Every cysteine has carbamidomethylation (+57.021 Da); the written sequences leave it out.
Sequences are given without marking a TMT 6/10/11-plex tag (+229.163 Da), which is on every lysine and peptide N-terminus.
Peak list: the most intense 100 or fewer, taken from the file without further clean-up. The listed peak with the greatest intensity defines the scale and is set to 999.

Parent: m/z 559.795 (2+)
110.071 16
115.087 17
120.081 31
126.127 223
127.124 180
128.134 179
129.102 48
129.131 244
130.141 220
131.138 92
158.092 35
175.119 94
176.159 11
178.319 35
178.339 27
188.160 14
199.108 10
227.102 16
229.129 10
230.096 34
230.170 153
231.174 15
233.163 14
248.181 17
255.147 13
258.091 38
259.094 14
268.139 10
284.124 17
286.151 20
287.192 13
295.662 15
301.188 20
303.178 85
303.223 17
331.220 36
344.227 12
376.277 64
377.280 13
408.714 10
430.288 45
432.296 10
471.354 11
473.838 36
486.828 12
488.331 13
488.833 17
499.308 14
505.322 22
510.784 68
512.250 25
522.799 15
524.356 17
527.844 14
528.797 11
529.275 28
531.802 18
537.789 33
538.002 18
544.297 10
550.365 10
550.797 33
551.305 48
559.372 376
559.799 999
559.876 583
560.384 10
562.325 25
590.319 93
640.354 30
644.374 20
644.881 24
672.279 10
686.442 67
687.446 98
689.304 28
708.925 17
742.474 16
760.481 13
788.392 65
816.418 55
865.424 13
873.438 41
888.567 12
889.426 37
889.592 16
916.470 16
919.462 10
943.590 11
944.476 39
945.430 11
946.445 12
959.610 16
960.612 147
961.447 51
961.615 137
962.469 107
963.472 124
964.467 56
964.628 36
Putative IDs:
* TVCPEGAR: 0.98
Elemental formula: C43[13C]4H80N13[15N]O15S
Calculated monoisotopic mass: 1117.5753 Da
Bonds covered: 6 of 7
Protein: Epidermal growth factor receptor kinase substrate 8 (EPS8, Q12929)
Location: 765-772
Organism: Homo sapiens
Measured neutral mass: 1117.575 Da
Fragment annotation: 175.119 = y1 | 303.178 = y3 | 529.275 = y5 | 689.304 = y6 | 331.220 = b1 | 430.288 = b2 | 590.319 = b3 | 816.418 = b5 | 873.438 = b6 | 944.476 = b7 | 158.092 = y1-NH3 | 229.129 = y2-NH3 | 286.151 = y3-NH3 | 512.250 = y5-NH3 | 672.279 = y6-NH3 | 303.223 = a1 | 562.325 = a3 | 550.797 = prec-H2O²⁺ | 559.799 = prec²⁺ | 284.124 = PEG internal | 230.170 = intact tag | 126.127 = reporter | 127.124 = reporter | 128.134 = reporter | 129.131 = reporter | 130.141 = reporter | 131.138 = reporter | 231.174 = intact tag+i

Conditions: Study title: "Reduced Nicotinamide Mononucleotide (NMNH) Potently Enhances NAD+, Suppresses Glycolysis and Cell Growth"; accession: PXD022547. Sample from Homo sapiens. Recorded for this sample: material: cultured cells. The proteins underwent trypsin digestion. Note that the data were acquired on Orbitrap Fusion Lumos with HCD fragmentation.